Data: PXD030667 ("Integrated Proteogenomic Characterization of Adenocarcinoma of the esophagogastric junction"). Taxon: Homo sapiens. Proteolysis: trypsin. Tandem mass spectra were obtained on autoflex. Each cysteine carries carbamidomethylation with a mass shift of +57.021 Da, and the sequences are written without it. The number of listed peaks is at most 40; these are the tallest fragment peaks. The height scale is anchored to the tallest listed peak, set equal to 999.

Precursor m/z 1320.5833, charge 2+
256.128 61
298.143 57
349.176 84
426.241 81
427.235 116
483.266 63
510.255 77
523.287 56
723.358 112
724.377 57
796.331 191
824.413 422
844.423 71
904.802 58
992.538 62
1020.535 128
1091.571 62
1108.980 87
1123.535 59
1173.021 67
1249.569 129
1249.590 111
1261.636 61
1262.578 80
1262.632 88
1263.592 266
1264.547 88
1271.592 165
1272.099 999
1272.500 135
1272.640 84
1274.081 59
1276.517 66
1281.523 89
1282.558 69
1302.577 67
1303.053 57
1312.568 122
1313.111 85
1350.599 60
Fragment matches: {"796.331": "y(8)+", "298.143": "b(3)+", "426.241": "b(4)+", "523.287": "b(5)+", "723.358": "b(7)+", "824.413": "b(8)+", "1020.535": "b(10)+", "1091.571": "b(11)+", "1264.547": "y(13)-NH3+", "1350.599": "y(14)-H3PO4+", "1261.636": "b(13)-H3PO4+", "992.538": "a(10)+", "1271.592": "precursor-H3PO4++", "1262.632": "b(13)-H3PO4+ M+1"}
Match: PAEKPAETPVATS[+79.9663]PTATDSTSGDSSR
Assignment confidence: 55%
Lower-ranked matches: PAEKPAETPVATSPTAT[+79.9663]DSTSGDSSR, probability 10%; PAEKPAETPVATSPT[+79.9663]ATDSTSGDSSR, probability 10%; PAEKPAETPVAT[+79.9663]SPTATDSTSGDSSR, probability 10%
Protein's organism: Homo sapiens